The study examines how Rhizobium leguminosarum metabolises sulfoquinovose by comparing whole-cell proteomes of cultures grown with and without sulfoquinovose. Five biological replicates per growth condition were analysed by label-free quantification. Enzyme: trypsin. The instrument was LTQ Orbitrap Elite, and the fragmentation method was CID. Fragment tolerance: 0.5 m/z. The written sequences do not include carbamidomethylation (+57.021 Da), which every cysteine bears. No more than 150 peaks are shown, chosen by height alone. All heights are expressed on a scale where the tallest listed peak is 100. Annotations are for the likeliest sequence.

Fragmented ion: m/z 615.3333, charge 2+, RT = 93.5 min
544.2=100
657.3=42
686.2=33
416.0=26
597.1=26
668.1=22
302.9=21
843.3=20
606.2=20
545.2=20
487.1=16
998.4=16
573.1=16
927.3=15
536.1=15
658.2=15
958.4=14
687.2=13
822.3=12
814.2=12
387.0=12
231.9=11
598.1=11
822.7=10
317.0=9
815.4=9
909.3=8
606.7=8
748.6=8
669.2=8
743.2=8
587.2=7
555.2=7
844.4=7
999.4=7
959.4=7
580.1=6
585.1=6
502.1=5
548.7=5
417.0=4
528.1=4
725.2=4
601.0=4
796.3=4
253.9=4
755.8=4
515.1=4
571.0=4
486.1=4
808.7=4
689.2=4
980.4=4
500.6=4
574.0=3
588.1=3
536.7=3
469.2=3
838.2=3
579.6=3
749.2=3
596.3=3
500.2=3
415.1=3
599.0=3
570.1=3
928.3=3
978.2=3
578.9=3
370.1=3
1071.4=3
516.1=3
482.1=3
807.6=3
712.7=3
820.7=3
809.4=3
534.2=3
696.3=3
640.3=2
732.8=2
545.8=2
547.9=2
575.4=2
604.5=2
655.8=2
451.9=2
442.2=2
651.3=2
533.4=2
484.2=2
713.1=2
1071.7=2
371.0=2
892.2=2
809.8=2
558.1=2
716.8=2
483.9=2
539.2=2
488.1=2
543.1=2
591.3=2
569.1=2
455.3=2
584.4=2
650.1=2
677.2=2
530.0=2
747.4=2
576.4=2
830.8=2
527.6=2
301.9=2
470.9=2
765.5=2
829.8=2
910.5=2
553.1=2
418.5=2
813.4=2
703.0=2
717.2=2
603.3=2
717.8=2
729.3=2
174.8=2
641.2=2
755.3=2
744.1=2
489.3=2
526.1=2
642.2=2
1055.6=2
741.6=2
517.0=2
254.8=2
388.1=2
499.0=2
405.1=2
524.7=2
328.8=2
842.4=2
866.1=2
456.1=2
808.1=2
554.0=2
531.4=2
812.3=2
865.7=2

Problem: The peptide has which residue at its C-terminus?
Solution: R = arginine.

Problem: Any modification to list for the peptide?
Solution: Modifications to report: none.

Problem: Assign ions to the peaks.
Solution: 231.9 y2, 302.9 y3, 387.0 b4, 388.1 b4 isotope, 416.0 y4, 417.0 y4 isotope, 469.2 y5-H2O, 487.1 y5, 488.1 y5 isotope, 536.1 y10^2+, 544.2 y6, 545.2 y6 isotope, 555.2 b5-H2O, 573.1 b5, 574.0 b5 isotope, 606.2 prec-H2O^2+, 657.3 y7, 658.2 y7 isotope, 668.1 b6-H2O, 669.2 b6-H2O isotope, 686.2 b6, 687.2 b6 isotope, 725.2 b7-H2O, 743.2 b7, 744.1 b7 isotope, 796.3 b8-H2O, 814.2 b8, 843.3 y8, 844.4 y8 isotope, 909.3 b9-H2O, 910.5 b9-H2O isotope, 927.3 b9, 928.3 b9 isotope, 958.4 y9, 959.4 y9 isotope, 980.4 b10-H2O, 998.4 b10, 999.4 b10 isotope, 1071.4 y10

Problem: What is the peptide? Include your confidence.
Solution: ASLDWLGALAGR
Assignment confidence: near certain, 99%

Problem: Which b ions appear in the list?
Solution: b4, b5, b6, b7, b8, b9 and b10.

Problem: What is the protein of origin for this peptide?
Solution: uroporphyrinogen-III C-methyltransferase (A4A59_18540, A0A154IIH4, Rhizobium leguminosarum), residues 253 to 264; it is shared, with other genes numbering 8.

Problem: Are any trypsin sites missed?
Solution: The peptide contains none.